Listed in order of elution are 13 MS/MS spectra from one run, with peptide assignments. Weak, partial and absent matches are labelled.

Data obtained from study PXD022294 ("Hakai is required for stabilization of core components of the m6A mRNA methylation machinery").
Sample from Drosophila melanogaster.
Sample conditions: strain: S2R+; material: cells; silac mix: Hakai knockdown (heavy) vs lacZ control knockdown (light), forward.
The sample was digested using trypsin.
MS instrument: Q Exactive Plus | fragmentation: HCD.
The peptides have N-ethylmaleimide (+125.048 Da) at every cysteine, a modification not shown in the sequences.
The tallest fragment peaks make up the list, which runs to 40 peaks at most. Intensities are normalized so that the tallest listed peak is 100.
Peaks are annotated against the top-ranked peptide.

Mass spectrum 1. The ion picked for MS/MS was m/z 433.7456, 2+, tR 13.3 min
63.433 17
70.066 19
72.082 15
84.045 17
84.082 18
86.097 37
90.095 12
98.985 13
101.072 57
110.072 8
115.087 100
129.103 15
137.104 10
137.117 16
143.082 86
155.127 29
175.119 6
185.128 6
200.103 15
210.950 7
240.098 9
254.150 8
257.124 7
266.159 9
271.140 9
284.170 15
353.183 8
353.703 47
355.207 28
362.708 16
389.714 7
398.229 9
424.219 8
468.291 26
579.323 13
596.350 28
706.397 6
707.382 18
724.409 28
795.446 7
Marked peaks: a2 (115.087); b2 (143.082); imm. Q (101.072); y6-H2O++ (353.703); imm. L/I (86.097); y1 (155.127); y5 (596.350); y3 (355.207); y6 (724.409); y4 (468.291); y6-NH3 (707.382); imm. E-H2O (84.045); y1-H2O (137.117); y6++ (362.708); int(AQ) (200.103); y2 (284.170); y5-NH3 (579.323); b3 (271.140); y7++ (398.229); y2-H2O (266.159); int(QQ) (257.124); y7 (795.446); y7-NH3++ (389.714); int(LA) (185.128); y6-H2O (706.397)
Assignment: AAQQLAEK(+8)
Confidence: almost certain, 99%
Lower-ranked matches: none in contention
Neutral mass: 865.477 Da

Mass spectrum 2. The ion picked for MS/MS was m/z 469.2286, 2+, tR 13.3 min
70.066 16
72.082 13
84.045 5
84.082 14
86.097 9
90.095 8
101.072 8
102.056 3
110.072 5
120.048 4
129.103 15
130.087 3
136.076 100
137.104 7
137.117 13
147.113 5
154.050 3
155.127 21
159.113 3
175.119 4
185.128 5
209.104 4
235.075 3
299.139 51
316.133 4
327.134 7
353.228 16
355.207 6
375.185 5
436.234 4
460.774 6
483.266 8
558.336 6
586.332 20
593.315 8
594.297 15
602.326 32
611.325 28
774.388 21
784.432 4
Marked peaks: imm. Y (136.076); a2 (299.139); y5 (611.325); y1 (155.127); y6 (774.388); y5-NH3 (594.297); y1-H2O (137.117); imm. Q (101.072); y4 (483.266); y5-H2O (593.315); b2 (327.134); y3 (355.207); imm. E-H2O (84.045); imm. E (102.056)
Assignment: YYQQAEK(+8)
Confidence: almost certain, 99%
Lower-ranked matches: none in contention
Neutral mass: 936.443 Da

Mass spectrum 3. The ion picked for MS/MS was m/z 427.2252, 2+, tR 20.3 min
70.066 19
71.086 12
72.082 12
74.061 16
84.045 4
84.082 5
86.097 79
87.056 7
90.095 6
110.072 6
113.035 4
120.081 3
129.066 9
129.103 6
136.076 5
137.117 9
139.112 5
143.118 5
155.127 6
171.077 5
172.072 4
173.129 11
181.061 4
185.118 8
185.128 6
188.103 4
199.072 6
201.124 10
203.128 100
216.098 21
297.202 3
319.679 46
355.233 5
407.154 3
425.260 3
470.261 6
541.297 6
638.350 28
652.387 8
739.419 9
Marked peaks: y6++ (319.679); y6 (638.350); b2 (216.098); imm. P (70.066); a1 (74.061); imm. V (72.082); imm. N (87.056); b2-NH3 (199.072); y1 (185.128); y4 (470.261); y5 (541.297); y3 (355.233); a2 (188.103)
Assignment: TNPADVAR(+10)
Confidence: almost certain, 99%
Lower-ranked matches: none in contention
Neutral mass: 852.436 Da

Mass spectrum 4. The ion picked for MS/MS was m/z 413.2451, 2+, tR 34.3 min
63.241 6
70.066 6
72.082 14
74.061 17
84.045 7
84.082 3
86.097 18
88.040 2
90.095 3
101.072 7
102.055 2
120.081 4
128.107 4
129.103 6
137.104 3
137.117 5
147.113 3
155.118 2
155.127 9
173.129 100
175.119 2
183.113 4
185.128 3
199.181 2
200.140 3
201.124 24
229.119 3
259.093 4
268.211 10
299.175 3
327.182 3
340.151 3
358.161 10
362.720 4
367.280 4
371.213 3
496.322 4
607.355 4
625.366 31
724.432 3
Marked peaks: a2 (173.129); y5 (625.366); b2 (201.124); imm. L/I (86.097); a1 (74.061); imm. V (72.082); y2 (268.211); int(VEE) (358.161); y1 (155.127); imm. E-H2O (84.045); y1-H2O (137.117); b2-H2O (183.113); y3 (367.280); y4 (496.322); int(EE) (259.093); y6++ (362.720); y5-H2O (607.355); y6 (724.432); int(VEE-H2O) (340.151); int(VE) (229.119); imm. E (102.055)
Assignment: TVEEVIK(+8)
Confidence: almost certain, 99%
Lower-ranked matches: none in contention
Neutral mass: 824.476 Da

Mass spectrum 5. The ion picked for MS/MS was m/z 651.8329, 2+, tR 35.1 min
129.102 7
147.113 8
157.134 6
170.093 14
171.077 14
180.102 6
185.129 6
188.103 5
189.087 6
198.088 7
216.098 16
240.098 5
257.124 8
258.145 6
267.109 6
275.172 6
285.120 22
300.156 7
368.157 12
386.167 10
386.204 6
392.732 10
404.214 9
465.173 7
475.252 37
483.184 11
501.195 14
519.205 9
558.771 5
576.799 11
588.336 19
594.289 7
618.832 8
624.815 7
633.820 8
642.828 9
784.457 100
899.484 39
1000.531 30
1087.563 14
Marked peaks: y7 (784.457); y8 (899.484); y4 (475.252); y9 (1000.531); b4-H2O (285.120); y5 (588.336); b3 (216.098); y10 (1087.563); b6-H2O (501.195); int(TS-H2O) (171.077); y7++ (392.732); b5-H2O (386.167); y3 (404.214); precursor-H2O++ (642.828); b6 (519.205); y1 (147.113); b3-H2O (198.088); y1-H2O (129.102); int(IA-CO) (157.134); int(TS) (189.087); int(IA) (185.129); y2-NH3 (258.145); y2 (275.172); y3-H2O (386.204); a3 (188.103)
Assignment: GGTSTDPVIAQ(deam)QK
Confidence: highly likely, 95%
Lower-ranked matches: GGTSTDPVIAQQ(deam)K (less likely, 5%)
Neutral mass: 1301.651 Da

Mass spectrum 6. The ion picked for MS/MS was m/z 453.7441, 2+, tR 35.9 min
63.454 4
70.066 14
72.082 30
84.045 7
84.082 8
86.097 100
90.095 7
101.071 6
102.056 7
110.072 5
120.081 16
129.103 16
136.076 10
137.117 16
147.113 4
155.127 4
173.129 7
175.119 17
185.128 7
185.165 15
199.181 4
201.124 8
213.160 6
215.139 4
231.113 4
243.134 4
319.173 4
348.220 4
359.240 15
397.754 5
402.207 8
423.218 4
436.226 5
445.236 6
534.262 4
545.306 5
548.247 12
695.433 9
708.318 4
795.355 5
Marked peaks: none made
Assignment: unknown
Neutral mass: 905.474 Da

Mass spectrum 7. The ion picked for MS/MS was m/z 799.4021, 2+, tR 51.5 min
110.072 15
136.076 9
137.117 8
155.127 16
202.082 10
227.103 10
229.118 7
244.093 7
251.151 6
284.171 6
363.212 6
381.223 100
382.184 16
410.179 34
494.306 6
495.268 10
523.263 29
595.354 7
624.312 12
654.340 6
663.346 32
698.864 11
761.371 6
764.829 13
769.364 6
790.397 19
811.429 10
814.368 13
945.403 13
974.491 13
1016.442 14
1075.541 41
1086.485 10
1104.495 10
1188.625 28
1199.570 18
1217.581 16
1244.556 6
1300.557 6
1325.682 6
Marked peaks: y3 (381.223); y9 (1075.541); b4 (410.179); y11++ (663.346); b5 (523.263); y10 (1188.625); precursor-H2O++ (790.397); b11-H2O (1199.570); y1 (155.127); a4 (382.184); b11 (1217.581); imm. H (110.072); y8 (974.491); b6 (624.312); y12++ (698.864); b10-H2O (1086.485); int(PE) (227.103); b10 (1104.495); b2 (202.082); y7 (811.429); a5 (495.268); imm. Y (136.076); y1-H2O (137.117); y5 (595.354); y11 (1325.682); y4 (494.306); int(HL) (251.151); y11-H2O++ (654.340); y3-H2O (363.212); y2 (284.171); b7-H2O (769.364)
Assignment: SNAHLTYSETLPEK(+8)
Confidence: almost certain, 99%
Lower-ranked matches: none in contention
Neutral mass: 1596.790 Da

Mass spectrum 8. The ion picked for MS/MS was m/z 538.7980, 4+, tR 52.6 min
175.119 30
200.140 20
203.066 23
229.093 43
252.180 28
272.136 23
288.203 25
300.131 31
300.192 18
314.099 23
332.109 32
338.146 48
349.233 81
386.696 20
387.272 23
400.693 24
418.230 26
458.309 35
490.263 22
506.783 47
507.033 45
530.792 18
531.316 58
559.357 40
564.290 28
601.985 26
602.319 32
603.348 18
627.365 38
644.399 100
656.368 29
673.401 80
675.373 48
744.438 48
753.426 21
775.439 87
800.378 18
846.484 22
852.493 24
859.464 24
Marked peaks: y3 (349.233); y17+++ (675.373); y17++++ (506.783); y17++++ M+1 (507.033); y10++ (627.365); b16+++ M+1 (602.319); y3++ (175.119); y16+++ (656.368); y2 (252.180); b15+++ (564.290); b16+++ (601.985); b8++ (400.693); y5++ (300.192); b8 (800.378)
Assignment: GAGPEK(+8)DHVYLQLHHLPPK(+8)
Confidence: more likely than not, 75%
Lower-ranked matches: none in contention
Neutral mass: 2151.163 Da

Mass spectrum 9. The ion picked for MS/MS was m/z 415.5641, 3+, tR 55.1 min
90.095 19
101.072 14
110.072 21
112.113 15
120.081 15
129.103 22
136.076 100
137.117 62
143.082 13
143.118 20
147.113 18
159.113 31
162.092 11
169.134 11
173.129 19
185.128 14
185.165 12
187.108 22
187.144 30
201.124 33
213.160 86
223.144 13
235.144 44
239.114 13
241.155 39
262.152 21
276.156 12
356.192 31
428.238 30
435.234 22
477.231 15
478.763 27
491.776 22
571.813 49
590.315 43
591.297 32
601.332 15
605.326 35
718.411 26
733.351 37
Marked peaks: imm. Y (136.076); a2 (235.144); y6 (733.351); y3 (356.192); y8++ (491.776); y7++ (435.234); y1 (185.128)
Assignment: YVLK(+8)DYVNGR(+10)
Confidence: more likely than not, 70%
Lower-ranked matches: none in contention
Neutral mass: 1243.670 Da

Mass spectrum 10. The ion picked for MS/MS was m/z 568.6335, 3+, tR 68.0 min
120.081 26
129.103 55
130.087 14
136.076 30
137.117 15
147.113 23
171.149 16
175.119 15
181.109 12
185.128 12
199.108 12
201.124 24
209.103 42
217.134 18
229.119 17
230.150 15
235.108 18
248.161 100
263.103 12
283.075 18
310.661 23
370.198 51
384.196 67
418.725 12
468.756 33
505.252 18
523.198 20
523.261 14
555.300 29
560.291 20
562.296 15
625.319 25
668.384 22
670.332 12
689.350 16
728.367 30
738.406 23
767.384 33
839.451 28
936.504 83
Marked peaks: y2 (248.161); y8 (936.504); b7++ (384.196); y1-H2O (129.103); b2 (209.103); b7 (767.384); y8++ (468.756); b13++ (728.367); imm. Y (136.076); y7 (839.451); imm. F (120.081); y5 (625.319); b6++ (310.661); y1 (147.113); y6 (738.406); b5-H2O (505.252); int(PTIYVD) (689.350); y2-H2O (230.150); precursor-H2O+++ (562.296); b5 (523.261); y1-NH3 (130.087); int(PT) (199.108); a2 (181.109)
Assignment: HAGKEPFPTIYVDTK at M+1
Confidence: almost certain, 99%
Lower-ranked matches: none in contention
Neutral mass: 1702.879 Da (M+1 peak)

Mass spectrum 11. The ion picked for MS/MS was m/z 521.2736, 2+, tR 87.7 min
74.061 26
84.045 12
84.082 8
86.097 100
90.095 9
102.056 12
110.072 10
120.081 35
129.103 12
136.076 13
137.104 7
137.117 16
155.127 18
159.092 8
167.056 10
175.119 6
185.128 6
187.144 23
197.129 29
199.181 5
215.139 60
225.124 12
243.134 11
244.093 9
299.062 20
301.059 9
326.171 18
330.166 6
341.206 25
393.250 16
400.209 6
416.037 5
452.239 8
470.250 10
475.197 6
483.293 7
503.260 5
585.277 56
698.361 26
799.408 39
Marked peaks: imm. L/I (86.097); a2 (215.139); y4 (585.277); y6 (799.408); y5 (698.361); imm. T (74.061); y2 (341.206); y1 (155.127); b3-H2O (326.171); y1-H2O (137.117); imm. E-H2O (84.045); b2-H2O (225.124); a1 (102.056); b2 (243.134); y3 (470.250); y3-H2O (452.239); imm. W (159.092); y6++ (400.209); int(TLD) (330.166)
Assignment: ELTLDEWK(+8)
Confidence: almost certain, 99%
Lower-ranked matches: none in contention
Neutral mass: 1040.533 Da

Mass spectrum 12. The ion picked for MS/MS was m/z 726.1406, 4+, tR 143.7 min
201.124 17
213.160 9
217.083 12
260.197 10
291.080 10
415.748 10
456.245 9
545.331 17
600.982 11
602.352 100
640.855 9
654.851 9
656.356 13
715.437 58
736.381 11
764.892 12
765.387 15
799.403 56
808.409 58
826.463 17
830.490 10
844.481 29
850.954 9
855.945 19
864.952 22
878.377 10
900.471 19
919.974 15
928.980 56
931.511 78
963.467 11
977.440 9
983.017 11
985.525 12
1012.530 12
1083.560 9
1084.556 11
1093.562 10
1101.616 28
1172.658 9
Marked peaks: y6 (602.352); y9 (931.511); y7 (715.437); b15++ (808.409); b15-H2O++ (799.403); b18++ (928.980); y8 (844.481); y11 (1101.616); b16++ (864.952); b16-H2O++ (855.945); b17++ (900.471); int(LS) (201.124); y5 (545.331); y8-H2O (826.463); b14++ M+1 (765.387); b18-H2O++ (919.974); b19++ (985.525); int(SE) (217.083); b14++ (764.892); b13++ (736.381); b21-H2O++ (1084.556); b21++ (1093.562); y2 (260.197); y12 (1172.658); int(VI) (213.160); b12++ (654.851)
Assignment: ALQNDKTHLSSLYGSIAGLSELGGEVIK at M+1
Confidence: highly likely, 90%
Lower-ranked matches: none in contention
Neutral mass: 2900.533 Da (M+1 peak)

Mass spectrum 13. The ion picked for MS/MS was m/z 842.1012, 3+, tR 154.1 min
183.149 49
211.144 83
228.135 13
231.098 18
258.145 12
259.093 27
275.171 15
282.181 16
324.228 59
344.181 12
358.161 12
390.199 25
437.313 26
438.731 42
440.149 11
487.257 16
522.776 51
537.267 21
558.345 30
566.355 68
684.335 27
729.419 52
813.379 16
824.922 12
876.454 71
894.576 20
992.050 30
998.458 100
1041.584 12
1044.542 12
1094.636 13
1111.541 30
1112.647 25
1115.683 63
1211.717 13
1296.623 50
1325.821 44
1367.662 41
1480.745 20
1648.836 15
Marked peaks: y8 (998.458); b2 (211.144); b7 (876.454); b5 (566.355); b3 (324.228); b6 (729.419); y11 (1296.623); a2 (183.149); y12 (1367.662); y9 (1111.541); y5 (684.335); b4 (437.313); y3 (390.199); y4 (537.267); y13 (1480.745); int(PAL) (282.181); y6 (813.379); y15 (1648.836); y2 (275.171); y15++ (824.922); b9 (1044.542); y2-NH3 (258.145); int(EYM(ox)) (440.149)
Assignment: (+26)-LAIIEYM(ox)PALAGQLGQEFFDQK
Confidence: highly likely, 85%
Lower-ranked matches: none in contention
Neutral mass: 2523.282 Da